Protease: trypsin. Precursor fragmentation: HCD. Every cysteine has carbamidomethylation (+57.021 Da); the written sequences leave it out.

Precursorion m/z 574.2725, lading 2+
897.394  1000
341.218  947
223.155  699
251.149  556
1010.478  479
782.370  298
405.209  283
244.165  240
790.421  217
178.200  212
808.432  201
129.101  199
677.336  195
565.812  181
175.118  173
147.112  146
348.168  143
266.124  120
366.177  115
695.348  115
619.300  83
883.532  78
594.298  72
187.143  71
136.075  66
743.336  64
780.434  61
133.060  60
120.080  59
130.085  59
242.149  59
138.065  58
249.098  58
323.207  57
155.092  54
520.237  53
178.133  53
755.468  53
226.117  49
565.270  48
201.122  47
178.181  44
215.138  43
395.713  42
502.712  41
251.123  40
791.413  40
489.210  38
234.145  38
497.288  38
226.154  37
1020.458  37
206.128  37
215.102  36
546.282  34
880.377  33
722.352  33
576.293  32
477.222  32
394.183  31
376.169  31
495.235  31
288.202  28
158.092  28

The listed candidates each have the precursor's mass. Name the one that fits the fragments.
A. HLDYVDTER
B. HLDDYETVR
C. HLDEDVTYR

The answer is HLDYVDTER, option A. Series b and y, matched ions: 10 for A, 6 for B and 6 for C.

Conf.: 0.99
Ions assigned: 136.075 Imm-Y | 158.092 y(1)-17 | 175.118 y(1) | 215.102 int. VD | 223.155 a(2) | 251.149 b(2) | 348.168 b(3)-18 | 366.177 b(3) | 405.209 y(3) | 520.237 y(4) | 565.270 precursor-18^2 | 619.300 y(5) | 743.336 b(6) | 782.370 y(6) | 897.394 y(7) | 1010.478 y(8)